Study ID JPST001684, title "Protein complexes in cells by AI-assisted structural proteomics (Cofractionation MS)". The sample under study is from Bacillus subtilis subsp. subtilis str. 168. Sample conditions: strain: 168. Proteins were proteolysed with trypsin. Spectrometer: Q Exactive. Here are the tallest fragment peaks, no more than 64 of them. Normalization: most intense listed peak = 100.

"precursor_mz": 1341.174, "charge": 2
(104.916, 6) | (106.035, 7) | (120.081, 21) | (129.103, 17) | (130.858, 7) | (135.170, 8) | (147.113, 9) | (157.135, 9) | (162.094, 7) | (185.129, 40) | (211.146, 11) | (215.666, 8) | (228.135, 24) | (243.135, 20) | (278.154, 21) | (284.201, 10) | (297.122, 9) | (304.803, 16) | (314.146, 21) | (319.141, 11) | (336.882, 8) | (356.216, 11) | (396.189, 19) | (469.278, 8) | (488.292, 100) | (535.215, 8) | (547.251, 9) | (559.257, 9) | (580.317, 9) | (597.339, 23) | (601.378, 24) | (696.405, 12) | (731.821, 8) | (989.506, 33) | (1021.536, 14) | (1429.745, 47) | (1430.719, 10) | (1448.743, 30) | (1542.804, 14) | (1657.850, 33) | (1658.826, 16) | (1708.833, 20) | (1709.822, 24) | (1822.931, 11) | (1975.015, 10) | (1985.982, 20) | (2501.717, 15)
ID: ALVQGQVYIMEGELQ(+0.98)SGFELPLMK - 25% / ALVQGQVYIMEGELQSGFELPLMK picked at isotope +1 - 5% / none of these - 70%
Observed mass: 2680.333 Da
Peak labels for the first candidate:
- 147.113: y1
- 278.154: y2
- 488.292: y4
- 601.378: y5
- 1021.536: y9
- 1709.822: y15
- 1985.982: y17
- 185.129: b2
- 284.201: b3
- 469.278: b5
- 597.339: b6
- 696.405: b7
- 129.103: y1-H2O
- 580.317: b6-NH3
- 157.135: a2
- 211.146: int. LP
- 228.135: int. VQ
- 243.135: int. EL
- 314.146: int. QGQ
- 120.081: imm F